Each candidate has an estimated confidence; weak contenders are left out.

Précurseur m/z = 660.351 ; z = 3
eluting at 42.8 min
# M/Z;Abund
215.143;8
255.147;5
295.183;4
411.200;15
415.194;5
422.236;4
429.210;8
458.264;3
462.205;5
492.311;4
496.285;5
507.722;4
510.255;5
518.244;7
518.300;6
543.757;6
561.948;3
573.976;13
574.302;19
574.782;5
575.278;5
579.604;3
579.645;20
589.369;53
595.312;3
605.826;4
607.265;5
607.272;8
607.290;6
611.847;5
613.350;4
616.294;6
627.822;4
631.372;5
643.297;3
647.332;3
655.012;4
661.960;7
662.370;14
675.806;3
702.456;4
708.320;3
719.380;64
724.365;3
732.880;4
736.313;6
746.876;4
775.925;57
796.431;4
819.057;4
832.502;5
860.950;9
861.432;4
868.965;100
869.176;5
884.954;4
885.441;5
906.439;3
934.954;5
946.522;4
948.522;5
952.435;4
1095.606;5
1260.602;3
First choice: EIWIDTKFDEIPVFVK
ID confidence: 0.99
Mods: none
Elemental formula: C96H143N19O26
Theoretical neutral mass: 1978.0452 Da
Matched intensity: 56%
Observed mass: 1978.031 Da
Order not fixed by the main ion series: E1-I2, D5-F8, V13-K16
What each peak is: y5++ 295.183, b3-H2O+ 411.200, internal-WID 415.194, b3+ 429.210, y4+ 492.311, b9++ 574.782, y14+++ 579.645, y5+ 589.369, y6+ 702.456, y12++ 719.380, y13++ 775.925, y14++ 868.965, y8+ 946.522

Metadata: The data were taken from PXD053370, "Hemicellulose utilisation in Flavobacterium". The sample derives from Flavobacterium sp. F52. The sample: strain: DSM2064 (UW101); material: whole cells; medium: minimal A medium with xyloglucan. The protease here was trypsin. Note that the instrument was Orbitrap Fusion.